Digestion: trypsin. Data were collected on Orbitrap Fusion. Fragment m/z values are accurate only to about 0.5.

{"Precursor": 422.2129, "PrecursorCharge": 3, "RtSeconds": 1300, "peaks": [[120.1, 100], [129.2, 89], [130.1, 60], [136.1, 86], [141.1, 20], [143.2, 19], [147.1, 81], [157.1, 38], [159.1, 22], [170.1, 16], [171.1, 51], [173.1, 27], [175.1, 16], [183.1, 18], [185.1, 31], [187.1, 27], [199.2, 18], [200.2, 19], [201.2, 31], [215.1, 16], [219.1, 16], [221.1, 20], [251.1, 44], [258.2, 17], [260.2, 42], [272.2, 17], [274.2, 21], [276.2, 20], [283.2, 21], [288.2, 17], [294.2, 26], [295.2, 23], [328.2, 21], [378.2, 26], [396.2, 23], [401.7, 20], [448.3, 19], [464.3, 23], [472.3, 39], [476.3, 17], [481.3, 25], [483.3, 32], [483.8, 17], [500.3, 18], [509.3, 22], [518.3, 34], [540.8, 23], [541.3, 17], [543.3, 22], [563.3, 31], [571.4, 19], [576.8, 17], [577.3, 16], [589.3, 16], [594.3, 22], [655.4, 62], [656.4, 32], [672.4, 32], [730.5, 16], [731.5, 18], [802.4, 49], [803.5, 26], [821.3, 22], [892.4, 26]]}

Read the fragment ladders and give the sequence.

The precursor's neutral mass is 1263.617 Da, given m/z 422.2129 and charge 3+.

y ladder, read from the C-terminal end, beginning with water plus a proton (19.018):
y1 147.1: +128.1 = K/Q
y2 260.2: +113.1 = L/I
y4 518.3: +258.1 = a mass that would fit E + E
y5 655.4: +137.1 = H
y6 802.4: +147.0 = F
Beyond the last y ion, up to the whole peptide (MH+): 462.2 = a gap, left open

Partial sequence: (462.2 Da)FH(258.1 Da)L(K/Q). Mass does not tell L from I, so L stands for either.

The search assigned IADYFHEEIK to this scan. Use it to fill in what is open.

IADY accounts for the 462.2 gap (calc. 462.211).
EE accounts for the 258.1 gap (calc. 258.085).
Peptide mass: 1263.614 Da (calculated).

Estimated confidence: high
Marked peaks: 120.1 -> Imm-F, 129.2 -> y1-H2O, 136.1 -> Imm-Y, 147.1 -> y1, 157.1 -> a2, 185.1 -> b2, 260.2 -> y2, 272.2 -> a3, 328.2 -> y5++, 401.7 -> y6++, 483.3 -> y7++, 500.3 -> y4-H2O, 518.3 -> y4, 540.8 -> y8++, 655.4 -> y5, 656.4 -> y5 isotope, 802.4 -> y6, 803.5 -> y6 isotope